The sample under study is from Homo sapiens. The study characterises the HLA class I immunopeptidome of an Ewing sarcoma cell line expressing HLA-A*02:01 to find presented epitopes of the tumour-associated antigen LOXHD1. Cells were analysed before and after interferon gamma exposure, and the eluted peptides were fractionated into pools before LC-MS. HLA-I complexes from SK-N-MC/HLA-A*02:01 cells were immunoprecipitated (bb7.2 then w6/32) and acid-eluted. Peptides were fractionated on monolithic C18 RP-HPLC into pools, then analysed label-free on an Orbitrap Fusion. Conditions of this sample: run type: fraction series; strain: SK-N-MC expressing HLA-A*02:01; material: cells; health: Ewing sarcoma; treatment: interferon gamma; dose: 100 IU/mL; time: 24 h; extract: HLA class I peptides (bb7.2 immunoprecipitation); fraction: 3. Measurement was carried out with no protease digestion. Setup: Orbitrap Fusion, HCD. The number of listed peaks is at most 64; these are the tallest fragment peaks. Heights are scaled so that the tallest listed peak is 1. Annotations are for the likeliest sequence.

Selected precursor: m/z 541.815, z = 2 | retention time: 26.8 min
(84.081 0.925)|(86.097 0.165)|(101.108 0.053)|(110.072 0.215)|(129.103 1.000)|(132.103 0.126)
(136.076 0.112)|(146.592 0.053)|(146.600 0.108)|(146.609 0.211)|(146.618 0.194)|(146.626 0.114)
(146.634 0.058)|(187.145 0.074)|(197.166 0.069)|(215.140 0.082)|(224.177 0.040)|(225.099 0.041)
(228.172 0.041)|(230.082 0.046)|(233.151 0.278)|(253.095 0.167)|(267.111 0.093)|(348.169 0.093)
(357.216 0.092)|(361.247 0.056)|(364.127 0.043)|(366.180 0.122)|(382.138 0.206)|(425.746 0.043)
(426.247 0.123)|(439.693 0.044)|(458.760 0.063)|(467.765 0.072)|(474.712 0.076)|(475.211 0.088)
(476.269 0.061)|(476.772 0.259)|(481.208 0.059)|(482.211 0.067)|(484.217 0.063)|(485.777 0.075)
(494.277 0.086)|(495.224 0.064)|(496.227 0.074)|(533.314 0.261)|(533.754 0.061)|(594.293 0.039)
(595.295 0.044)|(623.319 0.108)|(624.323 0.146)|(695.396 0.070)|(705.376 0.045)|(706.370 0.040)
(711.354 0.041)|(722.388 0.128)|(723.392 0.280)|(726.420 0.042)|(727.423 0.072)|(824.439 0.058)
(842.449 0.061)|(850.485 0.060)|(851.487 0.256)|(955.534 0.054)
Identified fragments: 132.103 [y1], 233.151 [y2], 361.247 [y3], 726.420 [y6], 357.216 [b3], 494.277 [b4], 623.319 [b5], 722.388 [b6], 850.485 [b7], 425.746 [b7++], 476.269 [b8++], 215.140 [y2-H2O], 224.177 [b2-H2O], 101.108 [a1], 364.127 [internal-DHE-H2O], 366.180 [internal-LDH], 382.138 [internal-DHE], 481.208 [internal-DHEV], 495.224 [internal-LDHE], 84.081 [K-NH3 immonium], 86.097 [L/I immonium], 110.072 [H immonium]
Proposed peptide: KLDHEVKTL
Assignment confidence: high
Modifications: none
Share of listed intensity explained: 38%
Bonds covered: 6 of 8
Source protein: Biogenesis of lysosome-related organelles complex 1 subunit 1 (BLOC1S1, P78537)
Protein's organism: Homo sapiens
Precursor neutral mass: 1081.615 Da